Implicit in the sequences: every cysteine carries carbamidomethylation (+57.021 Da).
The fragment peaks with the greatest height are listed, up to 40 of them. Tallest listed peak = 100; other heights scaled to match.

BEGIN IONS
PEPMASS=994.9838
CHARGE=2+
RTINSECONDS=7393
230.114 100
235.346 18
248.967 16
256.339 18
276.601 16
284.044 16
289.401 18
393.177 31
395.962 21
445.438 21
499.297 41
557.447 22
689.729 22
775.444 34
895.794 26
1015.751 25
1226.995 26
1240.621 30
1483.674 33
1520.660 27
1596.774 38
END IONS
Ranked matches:
* TQYLDEADMFYLNPLR, fairly high, 90%
Formula: C90H133N21O28S
Calculated monoisotopic mass: 1987.9350 Da
Intensity explained: 46%
Backbone bonds with an ion: 5 of 15
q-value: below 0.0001
Measured neutral mass: 1987.953 Da
Order taken from the database: T1-Q2, D5-F10, Y11-L12, N13-R16
Assignments: 499.30 = y4, 775.44 = y6, 1483.67 = y12, 1596.77 = y13, 230.11 = b2, 393.18 = b3

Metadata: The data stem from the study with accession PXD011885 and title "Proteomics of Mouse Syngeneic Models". The sample was sourced from Mus musculus. Sample conditions: strain: A20; tumor type: B cell lymphoma; extract: membrane-enriched fraction. The protein sample was treated with trypsin for digestion. MS2 spectra: HCD, acquired on Q Exactive.